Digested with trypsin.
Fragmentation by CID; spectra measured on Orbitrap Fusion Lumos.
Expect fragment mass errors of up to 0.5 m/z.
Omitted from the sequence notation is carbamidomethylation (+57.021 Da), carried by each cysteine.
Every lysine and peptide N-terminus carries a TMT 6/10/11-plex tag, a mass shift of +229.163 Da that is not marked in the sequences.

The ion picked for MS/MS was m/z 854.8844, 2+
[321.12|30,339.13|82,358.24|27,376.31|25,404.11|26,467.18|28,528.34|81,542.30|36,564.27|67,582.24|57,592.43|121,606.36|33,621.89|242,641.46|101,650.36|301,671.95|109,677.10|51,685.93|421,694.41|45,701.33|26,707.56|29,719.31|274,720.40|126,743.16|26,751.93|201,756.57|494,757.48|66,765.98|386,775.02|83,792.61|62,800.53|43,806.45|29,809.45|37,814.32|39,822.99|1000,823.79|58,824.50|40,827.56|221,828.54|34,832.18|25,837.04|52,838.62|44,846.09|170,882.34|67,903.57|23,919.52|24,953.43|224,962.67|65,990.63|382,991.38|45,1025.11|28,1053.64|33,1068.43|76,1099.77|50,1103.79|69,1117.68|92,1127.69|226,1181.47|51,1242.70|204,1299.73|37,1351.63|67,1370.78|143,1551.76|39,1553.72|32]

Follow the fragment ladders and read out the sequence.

The precursor, m/z 854.8844 with charge state 2+, has neutral mass 1707.754 Da.

y series, reading in from the C-terminus, initial value water plus a proton (19.018):
y2 339.13: +320.11 = a gap consistent with C(+57.02) + C(+57.02)
y 467.18: +128.05 = maybe Q, or A + G; order not shown
y 582.24: +115.06 = D
y 719.31: +137.07 = H
y 882.34: +163.03 = Y
y 953.43: +71.09 = A
y 1068.43: +115.00 = D
y 1181.47: +113.04 = L/I
y 1351.63: +170.16 = maybe A + V, or G + L/I; order not shown
From the final y ion to the whole peptide (MH+): 357.13 = Q with the terminal +229.16

We read the b series from the N-terminus, starting from a proton (1.007):
b1 358.24: +357.23 = Q with the terminal +229.16
b3 528.34: +170.10 = maybe A + V, or G + L/I; order not shown
b4 641.46: +113.12 = L/I
b5 756.57: +115.11 = D
b6 827.56: +70.99 = A
b7 990.63: +163.07 = Y
b8 1127.69: +137.06 = H
b9 1242.70: +115.01 = D
b10 1299.73: +57.03 = G
b11 1370.78: +71.05 = A
From the last b ion up to MH+ less water: 319.97 = a gap consistent with C(+57.02) + C(+57.02)

These steps get as far as Q[gap 170.10]LDAYHDGA[gap 320.11], leaving the gaps open. Mass does not tell L from I, so L stands for either.

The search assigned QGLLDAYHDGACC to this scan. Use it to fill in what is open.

The gap of 170.10 is GL, calculated 170.106.
The gap of 320.11 is C(cam)C(cam), calculated 320.061.
Whole peptide: calculated 1707.755 Da, measured 1707.754.

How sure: confident
Peak labels: 321.12 (y2-H2O); 339.13 (y2); 358.24 (b1); 467.18 (y4); 528.34 (b3); 564.27 (y5-H2O); 582.24 (y5); 621.89 (b9(2+)); 641.46 (b4); 650.36 (b10(2+)); 685.93 (b11(2+)); 701.33 (y6-H2O); 719.31 (y6); 720.40 (y6 13C); 756.57 (b5); 757.48 (b5 13C); 765.98 (b12(2+)); 809.45 (b6-H2O); 827.56 (b6); 828.54 (b6 13C); 846.09 (precursor-H2O(2+)); 882.34 (y7); 953.43 (y8); 962.67 (a7); 990.63 (b7); 1068.43 (y9); 1099.77 (a8); 1127.69 (b8); 1181.47 (y10); 1242.70 (b9); 1299.73 (b10); 1351.63 (y12); 1370.78 (b11)